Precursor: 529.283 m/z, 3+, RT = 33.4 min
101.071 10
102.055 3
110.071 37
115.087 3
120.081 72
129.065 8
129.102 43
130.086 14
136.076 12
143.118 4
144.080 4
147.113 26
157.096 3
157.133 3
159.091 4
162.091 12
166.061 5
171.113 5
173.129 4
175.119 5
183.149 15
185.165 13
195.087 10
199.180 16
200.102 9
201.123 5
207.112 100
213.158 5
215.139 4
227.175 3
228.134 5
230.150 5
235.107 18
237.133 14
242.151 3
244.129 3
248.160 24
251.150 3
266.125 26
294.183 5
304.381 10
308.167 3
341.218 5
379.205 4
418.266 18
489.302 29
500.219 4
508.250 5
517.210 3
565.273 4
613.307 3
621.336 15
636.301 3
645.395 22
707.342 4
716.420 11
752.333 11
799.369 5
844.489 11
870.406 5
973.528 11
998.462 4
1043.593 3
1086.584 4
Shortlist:
1. SFAGHLEGAAGVAGLTK	99%
Elemental formula: C70H112N20O22
Theoretical neutral mass: 1584.8260 Da
Share of listed intensity explained: 75%
Observed mass: 1584.827 Da
Fragment ions: 147.113: y1, 248.160: y2, 418.266: y4, 489.302: y5, 645.395: y7, 716.420: y8, 844.489: y10, 973.528: y11, 235.107: b2, 500.219: b5, 613.307: b6, 799.369: b8, 870.406: b9, 998.462: b11, 129.102: y1-H2O, 130.086: y1-NH3, 230.150: y2-H2O, 201.123: y4-NH3^2, 207.112: a2, 101.071: internal AG-CO, 129.065: internal AG, 143.118: internal VA-CO, 157.096: internal GV, 171.113: internal VA, 195.087: internal GH, 200.102: internal GAA, 215.139: internal LT, 228.134: internal AGV, 242.151: internal AGL, 251.150: internal HL, 266.125: internal AGH, 341.218: internal VAGL, 379.205: internal AGHL, 102.055: Imm-E, 110.071: Imm-H, 120.081: Imm-F

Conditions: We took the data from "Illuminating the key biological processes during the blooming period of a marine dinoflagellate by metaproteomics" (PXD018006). organism=Prorocentrum donghaiense. Conditions of this sample: material: cells (field phytoplankton); setting: coastal sea, dinoflagellate bloom area; extract: tryptic peptides, high-pH reversed-phase fraction. Peptides were generated by digestion with trypsin. Tandem mass spectra were obtained on Q Exactive HF by means of HCD fragmentation.